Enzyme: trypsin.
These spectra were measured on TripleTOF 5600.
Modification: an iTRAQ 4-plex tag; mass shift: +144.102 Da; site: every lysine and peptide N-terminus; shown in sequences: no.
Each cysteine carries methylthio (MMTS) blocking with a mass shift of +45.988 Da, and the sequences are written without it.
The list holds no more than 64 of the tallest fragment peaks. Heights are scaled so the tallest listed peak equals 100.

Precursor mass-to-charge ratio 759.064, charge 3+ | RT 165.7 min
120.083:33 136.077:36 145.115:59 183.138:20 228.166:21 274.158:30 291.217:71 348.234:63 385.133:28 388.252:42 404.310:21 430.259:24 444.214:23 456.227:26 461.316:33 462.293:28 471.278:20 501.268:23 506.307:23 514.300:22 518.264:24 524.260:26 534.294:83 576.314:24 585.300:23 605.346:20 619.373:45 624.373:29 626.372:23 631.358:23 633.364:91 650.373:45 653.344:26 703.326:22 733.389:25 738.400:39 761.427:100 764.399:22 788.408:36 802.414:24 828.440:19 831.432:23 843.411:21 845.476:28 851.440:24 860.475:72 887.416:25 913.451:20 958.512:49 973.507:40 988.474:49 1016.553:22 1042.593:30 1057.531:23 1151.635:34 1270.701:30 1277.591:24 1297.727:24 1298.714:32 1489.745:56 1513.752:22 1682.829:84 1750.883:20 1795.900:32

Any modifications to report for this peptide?
No.

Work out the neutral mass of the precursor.
M = (m/z − 1.00728) × 3 = 2274.170 Da.

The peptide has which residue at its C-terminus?
K, lysine.

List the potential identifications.
LFEVQVLSVQTCNYLGK
ID confidence: 99%

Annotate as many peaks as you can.
120.083: imm F
136.077: imm Y
291.217: y(1)
348.234: y(2)
444.214: y(6)²⁺
461.316: y(3)
506.307: a(3)
534.294: b(3)
624.373: y(4)
633.364: b(4)
761.427: b(5)
887.416: y(6)
988.474: y(7)
1042.593: b(8)-H2O
1270.701: b(10)-NH3

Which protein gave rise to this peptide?
Large ribosomal subunit protein uL23 (rplW, B5ELY1), residues 49 to 65.

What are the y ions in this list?
y1, y2, y3, y4, y6 and y7.